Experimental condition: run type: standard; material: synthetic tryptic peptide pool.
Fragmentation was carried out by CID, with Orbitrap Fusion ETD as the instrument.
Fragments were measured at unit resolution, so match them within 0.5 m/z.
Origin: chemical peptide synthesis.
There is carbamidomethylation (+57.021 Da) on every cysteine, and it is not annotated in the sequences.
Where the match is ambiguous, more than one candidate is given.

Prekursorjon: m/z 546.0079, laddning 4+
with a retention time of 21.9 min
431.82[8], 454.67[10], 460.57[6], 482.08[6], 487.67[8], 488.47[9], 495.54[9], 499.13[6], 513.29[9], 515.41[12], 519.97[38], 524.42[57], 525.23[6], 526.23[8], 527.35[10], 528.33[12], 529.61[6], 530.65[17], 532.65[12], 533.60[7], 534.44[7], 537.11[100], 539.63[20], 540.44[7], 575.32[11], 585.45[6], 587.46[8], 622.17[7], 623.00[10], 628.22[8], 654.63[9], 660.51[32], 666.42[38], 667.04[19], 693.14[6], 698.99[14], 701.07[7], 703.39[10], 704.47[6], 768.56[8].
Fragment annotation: y4 at 488.47 | y5 +S at 575.32 | y6 +Q at 703.39 | y13++ at 701.07 | y18+++ at 666.42 | y19+++ +P at 698.99 | b5 at 515.41
Suggested sequence: SPDQSEHTDGHTSVQSVIEK
Match probability: 99%
Modifications: none
Monoisotopic mass: 2179.9982 Da
Error: +2.0 ppm
Backbone bonds with an ion: 7 of 19
Precursor neutral mass: 2180.002 Da
Order taken from the database: D3-S5, E6-H7, T8-V14, V17-K20